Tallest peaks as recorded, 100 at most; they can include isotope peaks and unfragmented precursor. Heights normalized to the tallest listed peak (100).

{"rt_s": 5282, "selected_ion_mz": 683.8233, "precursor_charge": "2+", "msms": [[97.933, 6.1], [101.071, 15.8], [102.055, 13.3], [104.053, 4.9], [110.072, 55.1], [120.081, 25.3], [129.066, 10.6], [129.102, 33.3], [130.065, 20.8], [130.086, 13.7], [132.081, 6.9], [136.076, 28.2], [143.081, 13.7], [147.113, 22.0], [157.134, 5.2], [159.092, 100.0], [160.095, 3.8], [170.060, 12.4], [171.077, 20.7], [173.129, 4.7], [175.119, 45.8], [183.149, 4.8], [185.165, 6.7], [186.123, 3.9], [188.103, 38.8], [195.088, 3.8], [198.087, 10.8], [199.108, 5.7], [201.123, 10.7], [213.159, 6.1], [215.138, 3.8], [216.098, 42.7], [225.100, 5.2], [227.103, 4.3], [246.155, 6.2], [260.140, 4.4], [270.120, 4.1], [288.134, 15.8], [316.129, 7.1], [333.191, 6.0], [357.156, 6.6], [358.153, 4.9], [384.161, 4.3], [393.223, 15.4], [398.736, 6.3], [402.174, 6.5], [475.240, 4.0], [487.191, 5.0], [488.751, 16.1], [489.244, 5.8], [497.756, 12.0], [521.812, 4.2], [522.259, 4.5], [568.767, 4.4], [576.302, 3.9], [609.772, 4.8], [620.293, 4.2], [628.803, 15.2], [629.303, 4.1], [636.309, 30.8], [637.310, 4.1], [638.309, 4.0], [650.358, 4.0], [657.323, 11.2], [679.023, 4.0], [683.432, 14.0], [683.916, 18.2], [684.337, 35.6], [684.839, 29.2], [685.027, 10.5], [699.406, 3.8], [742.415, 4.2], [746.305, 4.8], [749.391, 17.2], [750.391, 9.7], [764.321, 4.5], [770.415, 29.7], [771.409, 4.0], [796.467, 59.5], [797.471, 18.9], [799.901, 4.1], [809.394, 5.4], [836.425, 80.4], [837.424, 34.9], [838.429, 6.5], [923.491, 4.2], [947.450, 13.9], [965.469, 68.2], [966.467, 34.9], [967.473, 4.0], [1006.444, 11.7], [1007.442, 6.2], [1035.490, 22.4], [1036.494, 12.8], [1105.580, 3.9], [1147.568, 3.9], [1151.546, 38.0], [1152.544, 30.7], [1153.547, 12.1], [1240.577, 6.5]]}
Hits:
#1 NTWESINEFAR, probability 99%
Modified residues: none; Molecular formula: C60H87N17O20; Monoisotopic mass: 1365.6313 Da; Mass error: +0.5 ppm; Observed mass: 1365.632 Da
Annotated peaks:
159.09,immonium W
836.43,y7
965.47,y8
175.12,y1
216.10,b2
188.10,a2
1151.55,y9
966.47,y8 M+1
837.42,y7 M+1
636.31,y5
1152.54,y9 M+1
120.08,immonium F
749.39,y6
288.13,TW internal
393.22,y3
947.45,y8-H2O
102.06,immonium E
1153.55,y9 M+2
198.09,b2-H2O
201.12,SI internal
750.39,y6 M+1
316.13,WE internal
838.43,y7 M+2
402.17,b3
246.16,y2
173.13,SI-CO internal
260.14,TW-CO internal
384.16,b3-H2O
637.31,y5 M+1
967.47,y8 M+2
160.10,immonium W M+1

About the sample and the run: Sample species: Nematostella vectensis. The proteins had been digested by trypsin. Run on Q Exactive, fragmented with HCD.